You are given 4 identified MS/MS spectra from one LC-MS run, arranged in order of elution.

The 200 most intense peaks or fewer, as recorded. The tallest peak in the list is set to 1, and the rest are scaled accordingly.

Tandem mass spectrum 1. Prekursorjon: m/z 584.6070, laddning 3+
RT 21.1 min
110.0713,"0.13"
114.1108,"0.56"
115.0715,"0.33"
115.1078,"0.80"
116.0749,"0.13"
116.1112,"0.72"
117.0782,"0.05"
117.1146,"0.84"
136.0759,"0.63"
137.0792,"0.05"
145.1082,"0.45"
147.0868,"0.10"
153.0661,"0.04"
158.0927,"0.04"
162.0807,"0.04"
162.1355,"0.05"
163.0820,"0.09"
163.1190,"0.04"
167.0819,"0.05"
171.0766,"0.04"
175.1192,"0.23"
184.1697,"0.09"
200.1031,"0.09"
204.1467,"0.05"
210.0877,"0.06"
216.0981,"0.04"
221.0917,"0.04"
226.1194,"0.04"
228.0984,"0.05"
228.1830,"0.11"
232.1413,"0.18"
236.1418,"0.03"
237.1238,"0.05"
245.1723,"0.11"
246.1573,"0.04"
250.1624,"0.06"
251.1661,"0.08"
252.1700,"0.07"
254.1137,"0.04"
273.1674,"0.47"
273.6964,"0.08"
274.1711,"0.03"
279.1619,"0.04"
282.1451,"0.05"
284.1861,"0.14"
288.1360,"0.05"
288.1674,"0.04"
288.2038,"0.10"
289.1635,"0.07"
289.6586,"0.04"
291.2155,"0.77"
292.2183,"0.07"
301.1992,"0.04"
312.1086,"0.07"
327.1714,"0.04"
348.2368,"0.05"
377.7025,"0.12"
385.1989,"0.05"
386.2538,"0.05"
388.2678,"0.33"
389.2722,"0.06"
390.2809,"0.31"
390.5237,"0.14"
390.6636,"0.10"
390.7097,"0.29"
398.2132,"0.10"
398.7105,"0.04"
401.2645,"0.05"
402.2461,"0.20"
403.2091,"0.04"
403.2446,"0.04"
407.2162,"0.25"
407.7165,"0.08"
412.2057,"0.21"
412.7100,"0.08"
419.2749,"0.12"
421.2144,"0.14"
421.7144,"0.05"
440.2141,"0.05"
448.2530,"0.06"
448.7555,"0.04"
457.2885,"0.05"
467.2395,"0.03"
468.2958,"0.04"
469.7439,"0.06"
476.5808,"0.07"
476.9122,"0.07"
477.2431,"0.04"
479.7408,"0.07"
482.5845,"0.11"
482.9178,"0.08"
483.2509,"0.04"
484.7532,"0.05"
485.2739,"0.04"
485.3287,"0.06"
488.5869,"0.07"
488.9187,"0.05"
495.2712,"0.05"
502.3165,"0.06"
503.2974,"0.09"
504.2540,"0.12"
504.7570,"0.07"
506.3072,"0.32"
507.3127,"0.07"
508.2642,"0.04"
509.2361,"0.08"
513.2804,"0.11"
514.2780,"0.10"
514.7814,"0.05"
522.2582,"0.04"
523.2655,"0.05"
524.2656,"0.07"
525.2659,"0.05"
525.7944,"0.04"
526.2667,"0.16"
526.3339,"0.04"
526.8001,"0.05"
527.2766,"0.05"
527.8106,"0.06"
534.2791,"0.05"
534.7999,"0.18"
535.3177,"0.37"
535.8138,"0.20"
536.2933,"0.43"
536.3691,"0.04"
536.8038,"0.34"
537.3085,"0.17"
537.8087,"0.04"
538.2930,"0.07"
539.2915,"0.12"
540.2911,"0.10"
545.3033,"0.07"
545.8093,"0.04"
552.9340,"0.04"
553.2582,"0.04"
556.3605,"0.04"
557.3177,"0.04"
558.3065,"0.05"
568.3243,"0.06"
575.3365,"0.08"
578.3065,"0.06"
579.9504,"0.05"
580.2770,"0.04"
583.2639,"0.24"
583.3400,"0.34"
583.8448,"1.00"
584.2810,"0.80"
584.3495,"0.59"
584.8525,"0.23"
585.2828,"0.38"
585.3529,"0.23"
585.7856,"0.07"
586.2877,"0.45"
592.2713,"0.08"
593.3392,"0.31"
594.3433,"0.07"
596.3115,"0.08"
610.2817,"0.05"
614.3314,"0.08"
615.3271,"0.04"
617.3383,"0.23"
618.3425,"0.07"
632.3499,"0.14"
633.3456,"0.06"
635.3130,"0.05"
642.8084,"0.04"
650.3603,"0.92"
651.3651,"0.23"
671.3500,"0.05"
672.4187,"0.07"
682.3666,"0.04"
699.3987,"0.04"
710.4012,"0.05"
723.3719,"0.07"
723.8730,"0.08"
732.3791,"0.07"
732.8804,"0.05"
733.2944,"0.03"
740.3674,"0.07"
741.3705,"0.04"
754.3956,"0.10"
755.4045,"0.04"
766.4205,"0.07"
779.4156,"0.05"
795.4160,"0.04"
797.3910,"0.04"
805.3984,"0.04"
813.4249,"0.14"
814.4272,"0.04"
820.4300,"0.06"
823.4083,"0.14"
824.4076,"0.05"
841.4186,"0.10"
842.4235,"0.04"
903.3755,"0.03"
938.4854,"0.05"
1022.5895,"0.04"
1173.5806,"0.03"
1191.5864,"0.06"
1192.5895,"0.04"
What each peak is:
  650.3603 y(5)
  117.1146 tag reporter
  115.1078 tag reporter
  291.2155 y(1)
  116.1112 tag reporter
  136.0759 immonium Y
  114.1108 tag reporter
  145.1082 intact tag
  506.3072 y(3)
  593.3392 y(4)
  407.2162 y(6)^2+
  651.3651 y(5) iso1
  402.2461 y(2)-NH3
  232.1413 b(1)
  632.3499 y(5)-H2O
  813.4249 y(6)
  419.2749 y(2)
  513.2804 b(4)
  841.4186 b(8)-H3PO4
  398.2132 y(6)-H2O^2+
  407.7165 y(6)^2+ iso1
  596.3115 b(5)-H2O
  614.3314 b(5)
  292.2183 y(1) iso1
  507.3127 y(3) iso1
  740.3674 b(7)-H3PO4
  594.3433 y(4) iso1
  401.2645 y(2)-H2O
  204.1467 a(1)
  137.0792 immonium Y iso1
  282.1451 int PPS
  440.2141 int PPSTG
  671.3500 b(6)
  495.2712 b(4)-H2O
  301.1992 a(2)
  741.3705 b(7)-H3PO4 iso1
  795.4160 y(6)-H2O
  814.4272 y(6) iso1
  842.4235 b(8)-H3PO4 iso1
  288.1674 y(4)-H2O^2+
Proposed peptide: [+144.1021]-SPPSTGS[+79.9663]TYGSSQK[+144.1021]
Confidence in the match: probable
Runners-up: [+144.1021]-SPPSTGST[+79.9663]YGSSQK[+144.1021] [unlikely]
Localization is not certain.
Modifications: an iTRAQ 4-plex tag on the N-terminus, phosphorylation on S7 and an iTRAQ 4-plex tag on K14
Calculated mass: 1750.8018 Da
Bonds covered: 10 of 13
Species: Homo sapiens
Residues whose order the peaks leave open: P2-S4, S7-T8

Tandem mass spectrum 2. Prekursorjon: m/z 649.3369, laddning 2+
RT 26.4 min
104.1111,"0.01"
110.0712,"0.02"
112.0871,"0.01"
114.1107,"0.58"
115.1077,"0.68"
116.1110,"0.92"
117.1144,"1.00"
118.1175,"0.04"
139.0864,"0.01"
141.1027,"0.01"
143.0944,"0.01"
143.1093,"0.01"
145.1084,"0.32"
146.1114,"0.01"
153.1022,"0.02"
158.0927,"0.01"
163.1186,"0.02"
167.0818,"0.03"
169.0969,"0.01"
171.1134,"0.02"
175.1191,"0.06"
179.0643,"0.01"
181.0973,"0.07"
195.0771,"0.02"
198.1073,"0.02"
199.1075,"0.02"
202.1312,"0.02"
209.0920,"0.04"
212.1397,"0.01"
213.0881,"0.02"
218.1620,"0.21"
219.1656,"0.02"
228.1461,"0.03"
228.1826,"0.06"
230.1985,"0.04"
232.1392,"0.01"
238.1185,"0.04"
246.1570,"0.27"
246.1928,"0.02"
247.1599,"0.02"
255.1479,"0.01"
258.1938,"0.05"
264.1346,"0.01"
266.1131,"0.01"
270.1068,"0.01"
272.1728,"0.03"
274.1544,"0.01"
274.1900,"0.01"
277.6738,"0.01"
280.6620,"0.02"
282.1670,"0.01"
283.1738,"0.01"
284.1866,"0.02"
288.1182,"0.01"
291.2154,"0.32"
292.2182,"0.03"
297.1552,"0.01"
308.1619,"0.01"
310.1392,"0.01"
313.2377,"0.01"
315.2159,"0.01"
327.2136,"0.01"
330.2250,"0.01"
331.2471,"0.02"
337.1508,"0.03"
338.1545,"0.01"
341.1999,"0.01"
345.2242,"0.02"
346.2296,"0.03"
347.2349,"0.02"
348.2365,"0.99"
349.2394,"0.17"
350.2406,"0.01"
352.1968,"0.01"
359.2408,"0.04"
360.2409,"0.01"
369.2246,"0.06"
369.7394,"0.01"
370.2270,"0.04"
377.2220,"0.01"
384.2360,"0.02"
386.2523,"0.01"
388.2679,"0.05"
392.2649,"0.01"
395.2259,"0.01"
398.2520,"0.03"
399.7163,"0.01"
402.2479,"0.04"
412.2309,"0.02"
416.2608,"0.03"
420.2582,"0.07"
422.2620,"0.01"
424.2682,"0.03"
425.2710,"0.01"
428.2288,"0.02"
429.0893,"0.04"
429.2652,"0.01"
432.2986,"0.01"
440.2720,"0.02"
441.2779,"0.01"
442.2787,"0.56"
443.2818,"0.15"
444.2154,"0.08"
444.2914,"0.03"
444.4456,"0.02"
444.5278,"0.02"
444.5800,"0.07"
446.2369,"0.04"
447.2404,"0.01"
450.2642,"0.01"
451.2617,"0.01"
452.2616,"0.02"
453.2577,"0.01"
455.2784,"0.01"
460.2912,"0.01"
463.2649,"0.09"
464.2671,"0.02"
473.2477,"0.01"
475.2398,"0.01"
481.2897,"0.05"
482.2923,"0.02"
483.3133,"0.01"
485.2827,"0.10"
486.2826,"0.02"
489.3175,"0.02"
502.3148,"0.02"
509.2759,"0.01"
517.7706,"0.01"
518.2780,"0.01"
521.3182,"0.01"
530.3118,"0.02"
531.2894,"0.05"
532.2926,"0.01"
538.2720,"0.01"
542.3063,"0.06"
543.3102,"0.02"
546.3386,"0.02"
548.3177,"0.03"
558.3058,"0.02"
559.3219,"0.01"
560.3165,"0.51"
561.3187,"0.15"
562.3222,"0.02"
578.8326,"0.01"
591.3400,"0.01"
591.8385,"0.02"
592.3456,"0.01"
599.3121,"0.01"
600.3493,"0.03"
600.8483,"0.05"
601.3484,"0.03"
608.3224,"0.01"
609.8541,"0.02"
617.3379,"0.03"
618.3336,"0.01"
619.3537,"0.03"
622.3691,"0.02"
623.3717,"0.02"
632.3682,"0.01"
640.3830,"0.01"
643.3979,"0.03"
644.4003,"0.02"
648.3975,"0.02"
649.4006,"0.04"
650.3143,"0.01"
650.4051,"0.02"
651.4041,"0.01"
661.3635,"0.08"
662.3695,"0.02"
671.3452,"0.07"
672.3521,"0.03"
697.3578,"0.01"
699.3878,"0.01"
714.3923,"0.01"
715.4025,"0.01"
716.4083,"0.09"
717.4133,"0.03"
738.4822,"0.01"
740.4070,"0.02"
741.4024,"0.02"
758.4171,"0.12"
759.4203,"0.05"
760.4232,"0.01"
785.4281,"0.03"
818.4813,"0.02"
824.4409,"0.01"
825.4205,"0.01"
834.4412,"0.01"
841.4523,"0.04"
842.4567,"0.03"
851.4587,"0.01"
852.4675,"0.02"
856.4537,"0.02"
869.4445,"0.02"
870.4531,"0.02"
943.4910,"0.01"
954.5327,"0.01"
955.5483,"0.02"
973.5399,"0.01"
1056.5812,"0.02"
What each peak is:
  117.1144 tag reporter
  348.2365 y(2)
  116.1110 tag reporter
  115.1077 tag reporter
  114.1107 tag reporter
  442.2787 b(3)-H3PO4
  560.3165 y(4)
  291.2154 y(1)
  145.1084 intact tag
  246.1570 b(1)
  218.1620 a(1)
  349.2394 y(2) iso1
  561.3187 y(4) iso1
  443.2818 b(3)-H3PO4 iso1
  758.4171 y(6)
  463.2649 y(3)
  661.3635 y(5)
  181.0973 int PT-H2O
  542.3063 y(4)-H2O
  759.4203 y(6) iso1
  841.4523 y(7)-H3PO4
  359.2408 b(2)
  118.1175 tag reporter iso1
  446.2369 y(3)-NH3
  600.3493 precursor-H3PO4^2+
  292.2182 y(1) iso1
  842.4567 y(7)-H3PO4 iso1
  280.6620 y(4)^2+
  740.4070 y(6)-H2O
  247.1599 b(1) iso1
  331.2471 a(2)
  219.1656 a(1) iso1
  199.1075 int PT
  662.3695 y(5) iso1
  464.2671 y(3) iso1
  562.3222 y(4) iso2
  171.1134 int PT-CO
  543.3102 y(4)-H2O iso1
  213.0881 int PD
  330.2250 y(2)-H2O
  350.2406 y(2) iso2
  640.3830 b(5)-H3PO4
  360.2409 b(2) iso1
  270.1068 int PDG
  447.2404 y(3)-NH3 iso1
  954.5327 y(8)-H3PO4
  760.4232 y(6) iso2
  146.1114 intact tag iso1
  274.1900 y(1)-NH3
Proposed peptide: [+144.1021]-TLT[+79.9663]PTPDGK[+144.1021]
Confidence in the match: confident
Modifications: an iTRAQ 4-plex tag on the N-terminus, phosphorylation on T3 and an iTRAQ 4-plex tag on K9
Calculated mass: 1296.6570 Da
Bonds covered: 8 of 8
Species: Homo sapiens
Residues whose order the peaks leave open: none

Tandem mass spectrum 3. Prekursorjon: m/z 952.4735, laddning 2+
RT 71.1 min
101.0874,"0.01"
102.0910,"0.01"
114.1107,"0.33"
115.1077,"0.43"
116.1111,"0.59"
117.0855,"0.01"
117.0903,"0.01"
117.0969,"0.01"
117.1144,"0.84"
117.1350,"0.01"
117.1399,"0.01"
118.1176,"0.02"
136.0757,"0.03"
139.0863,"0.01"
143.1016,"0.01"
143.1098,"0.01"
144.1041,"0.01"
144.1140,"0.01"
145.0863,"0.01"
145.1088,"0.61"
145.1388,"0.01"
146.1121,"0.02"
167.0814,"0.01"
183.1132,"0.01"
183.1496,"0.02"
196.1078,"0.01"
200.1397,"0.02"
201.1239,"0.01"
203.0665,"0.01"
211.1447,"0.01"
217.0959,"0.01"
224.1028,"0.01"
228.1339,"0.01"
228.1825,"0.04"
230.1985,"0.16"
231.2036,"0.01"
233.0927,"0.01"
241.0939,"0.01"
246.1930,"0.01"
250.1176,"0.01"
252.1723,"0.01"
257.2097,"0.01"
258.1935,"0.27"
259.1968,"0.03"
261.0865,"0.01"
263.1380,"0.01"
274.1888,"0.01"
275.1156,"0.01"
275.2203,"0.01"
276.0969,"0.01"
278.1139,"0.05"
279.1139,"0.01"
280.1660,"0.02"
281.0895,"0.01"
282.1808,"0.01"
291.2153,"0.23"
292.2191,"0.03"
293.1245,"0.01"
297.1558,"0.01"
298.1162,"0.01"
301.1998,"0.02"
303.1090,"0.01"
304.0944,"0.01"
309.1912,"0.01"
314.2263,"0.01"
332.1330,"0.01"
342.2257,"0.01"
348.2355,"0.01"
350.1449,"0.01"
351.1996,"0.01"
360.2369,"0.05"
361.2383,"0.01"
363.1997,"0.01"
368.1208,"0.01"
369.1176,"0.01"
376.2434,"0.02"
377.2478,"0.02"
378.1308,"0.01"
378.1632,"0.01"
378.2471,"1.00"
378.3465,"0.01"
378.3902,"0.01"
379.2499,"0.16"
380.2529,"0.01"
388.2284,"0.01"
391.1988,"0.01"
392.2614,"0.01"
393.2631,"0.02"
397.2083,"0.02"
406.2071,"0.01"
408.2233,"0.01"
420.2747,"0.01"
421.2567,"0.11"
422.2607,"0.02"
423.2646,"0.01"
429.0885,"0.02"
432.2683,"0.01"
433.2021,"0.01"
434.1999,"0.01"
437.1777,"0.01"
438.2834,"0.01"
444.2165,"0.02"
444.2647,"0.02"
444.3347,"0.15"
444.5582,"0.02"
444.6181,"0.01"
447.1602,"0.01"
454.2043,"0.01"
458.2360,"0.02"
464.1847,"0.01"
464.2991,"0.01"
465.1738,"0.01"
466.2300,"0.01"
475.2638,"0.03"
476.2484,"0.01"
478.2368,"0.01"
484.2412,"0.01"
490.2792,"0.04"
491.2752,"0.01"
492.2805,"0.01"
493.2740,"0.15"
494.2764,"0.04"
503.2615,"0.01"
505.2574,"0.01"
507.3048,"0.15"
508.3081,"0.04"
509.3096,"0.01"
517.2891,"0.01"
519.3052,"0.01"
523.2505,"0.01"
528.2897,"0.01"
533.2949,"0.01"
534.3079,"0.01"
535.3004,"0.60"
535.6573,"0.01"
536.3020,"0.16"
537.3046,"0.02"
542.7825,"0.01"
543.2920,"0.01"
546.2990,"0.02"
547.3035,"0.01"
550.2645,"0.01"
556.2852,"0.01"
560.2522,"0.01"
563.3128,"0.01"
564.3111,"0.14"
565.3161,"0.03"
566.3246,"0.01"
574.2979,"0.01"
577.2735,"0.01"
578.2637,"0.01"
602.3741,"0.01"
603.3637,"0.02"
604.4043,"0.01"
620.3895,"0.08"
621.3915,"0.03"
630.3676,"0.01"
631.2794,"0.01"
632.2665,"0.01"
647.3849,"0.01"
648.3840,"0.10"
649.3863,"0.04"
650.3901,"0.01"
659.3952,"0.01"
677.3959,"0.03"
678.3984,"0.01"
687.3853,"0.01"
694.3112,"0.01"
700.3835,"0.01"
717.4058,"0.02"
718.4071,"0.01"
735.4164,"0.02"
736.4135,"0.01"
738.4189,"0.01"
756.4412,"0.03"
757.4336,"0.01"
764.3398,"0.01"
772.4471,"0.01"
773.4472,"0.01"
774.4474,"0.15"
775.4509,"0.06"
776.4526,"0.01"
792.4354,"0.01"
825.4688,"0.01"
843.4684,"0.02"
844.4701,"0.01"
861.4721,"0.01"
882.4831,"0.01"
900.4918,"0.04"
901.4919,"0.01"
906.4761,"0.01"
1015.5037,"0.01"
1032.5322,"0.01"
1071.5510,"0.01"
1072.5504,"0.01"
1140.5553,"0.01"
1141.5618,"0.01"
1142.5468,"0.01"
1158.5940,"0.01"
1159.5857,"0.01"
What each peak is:
  378.2471 y(2)
  117.1144 tag reporter
  145.1088 intact tag
  535.3004 b(3)
  116.1111 tag reporter
  115.1077 tag reporter
  114.1107 tag reporter
  258.1935 b(1)
  291.2153 y(1)
  536.3020 b(3) iso1
  230.1985 a(1)
  379.2499 y(2) iso1
  774.4474 y(6)
  493.2740 y(3)
  507.3048 a(3)
  564.3111 y(4)
  421.2567 b(2)
  648.3840 b(4)
  620.3895 a(4)
  775.4509 y(6) iso1
  360.2369 y(2)-H2O
  278.1139 int YN
  508.3081 a(3) iso1
  494.2764 y(3) iso1
  900.4918 y(8)-H3PO4
  649.3863 b(4) iso1
  259.1968 b(1) iso1
  475.2638 y(3)-H2O
  565.3161 y(4) iso1
  756.4412 y(6)-H2O
  677.3959 y(5)
  136.0757 immonium Y
  621.3915 a(4) iso1
  292.2191 y(1) iso1
  717.4058 b(5)-H2O
  183.1496 int PL-CO
  118.1176 tag reporter iso1
  537.3046 b(3) iso2
  546.2990 y(4)-H2O
  393.2631 a(2)
  397.2083 int PLAD
  146.1121 intact tag iso1
  422.2607 b(2) iso1
  200.1397 int NI-CO
  735.4164 b(5)
  843.4684 y(7)-H3PO4
  1158.5940 y(11)-H3PO4
  211.1447 int PL
  380.2529 y(2) iso2
  231.2036 a(1) iso1
  718.4071 b(5)-H2O iso1
  391.1988 int YNI
  901.4919 y(8)-H3PO4 iso1
  282.1808 int PLA
  776.4526 y(6) iso2
  361.2383 y(2)-H2O iso1
  1071.5510 y(10)-H3PO4
  906.4761 b(7)
  228.1339 int NI
  792.4354 b(6)
  650.3901 b(4) iso2
  1072.5504 y(10)-H3PO4 iso1
  476.2484 y(3)-NH3
  678.3984 y(5) iso1
  736.4135 b(5) iso1
  630.3676 b(4)-H2O
  250.1176 int YN-CO
  274.1888 y(1)-NH3
  517.2891 b(3)-H2O
  201.1239 int IS
  484.2412 int PLADS
  566.3246 y(4) iso2
  509.3096 a(3) iso2
  1032.5322 b(9)-H3PO4
  844.4701 y(7)-H3PO4 iso1
  203.0665 int DS
  547.3035 y(4)-H2O iso1
  423.2646 b(2) iso2
  183.1132 int IS-H2O
Proposed peptide: [+144.1021]-IYNISGNGS[+79.9663]PLADSK[+144.1021]
Confidence in the match: confident
Modifications: an iTRAQ 4-plex tag on the N-terminus, phosphorylation on S9 and an iTRAQ 4-plex tag on K15
Calculated mass: 1902.9332 Da
Bonds covered: 13 of 14
Species: Homo sapiens
Residues whose order the peaks leave open: G8-S9

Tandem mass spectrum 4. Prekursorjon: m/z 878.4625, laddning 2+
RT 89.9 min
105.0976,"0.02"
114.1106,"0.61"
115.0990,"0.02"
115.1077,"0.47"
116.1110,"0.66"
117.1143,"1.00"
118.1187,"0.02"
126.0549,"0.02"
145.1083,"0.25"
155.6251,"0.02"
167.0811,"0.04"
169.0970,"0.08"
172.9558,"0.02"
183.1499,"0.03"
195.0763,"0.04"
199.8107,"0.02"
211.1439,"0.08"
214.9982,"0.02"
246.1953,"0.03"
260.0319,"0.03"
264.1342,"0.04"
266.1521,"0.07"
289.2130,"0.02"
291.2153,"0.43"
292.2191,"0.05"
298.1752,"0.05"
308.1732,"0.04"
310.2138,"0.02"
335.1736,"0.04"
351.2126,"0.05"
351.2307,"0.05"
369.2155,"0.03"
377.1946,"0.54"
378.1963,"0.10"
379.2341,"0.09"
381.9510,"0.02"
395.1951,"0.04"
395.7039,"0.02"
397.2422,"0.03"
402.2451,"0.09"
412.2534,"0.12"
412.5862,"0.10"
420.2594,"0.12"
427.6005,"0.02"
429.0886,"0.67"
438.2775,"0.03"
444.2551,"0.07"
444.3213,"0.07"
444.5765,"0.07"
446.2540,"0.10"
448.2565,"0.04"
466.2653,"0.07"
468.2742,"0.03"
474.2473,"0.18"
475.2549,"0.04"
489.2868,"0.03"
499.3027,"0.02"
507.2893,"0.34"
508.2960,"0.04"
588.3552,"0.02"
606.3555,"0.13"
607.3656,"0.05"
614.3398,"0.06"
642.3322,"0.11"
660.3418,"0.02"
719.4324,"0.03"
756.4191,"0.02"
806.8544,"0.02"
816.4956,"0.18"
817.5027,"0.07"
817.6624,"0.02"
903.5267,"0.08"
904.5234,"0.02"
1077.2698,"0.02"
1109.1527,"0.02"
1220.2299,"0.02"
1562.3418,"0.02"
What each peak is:
  117.1143 tag reporter
  116.1110 tag reporter
  114.1106 tag reporter
  377.1946 b(2)-H3PO4
  115.1077 tag reporter
  291.2153 y(1)
  507.2893 y(3)
  145.1083 intact tag
  816.4956 y(6)
  474.2473 b(3)-H3PO4
  606.3555 y(4)
  420.2594 y(2)
  642.3322 b(5)-H3PO4
  378.1963 b(2)-H3PO4 iso1
  379.2341 int PPAI
  402.2451 y(2)-H2O
  903.5267 y(7)
  169.0970 int PA
  211.1439 int PL
  266.1521 int PPA
  817.5027 y(6) iso1
  466.2653 int PPAIS
  298.1752 int ISP
  292.2191 y(1) iso1
  508.2960 y(3) iso1
  475.2549 b(3)-H3PO4 iso1
  308.1732 b(1)
  369.2155 int PAIS
  183.1499 int PL-CO
  397.2422 int SPLV
  904.5234 y(7) iso1
  118.1187 tag reporter iso1
  310.2138 int PLV
Proposed peptide: [+144.1021]-YS[+79.9663]PPAISPLVSEK[+144.1021]
Confidence in the match: confident
Modifications: an iTRAQ 4-plex tag on the N-terminus, phosphorylation on S2 and an iTRAQ 4-plex tag on K13
Calculated mass: 1754.9099 Da
Bonds covered: 7 of 12
Species: Homo sapiens
Residues whose order the peaks leave open: S2-I6, P8-L9

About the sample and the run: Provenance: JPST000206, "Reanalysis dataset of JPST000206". The sample originates from Homo sapiens. Recorded for this sample: strain: HCT116; material: cells; extract: IMAC phosphopeptide enrichment; itraq mix: metastatic clone (116, 117) and non-metastatic parent clone (114, 115). The peptides come from proteins digested with trypsin. Acquired on LTQ Orbitrap Velos.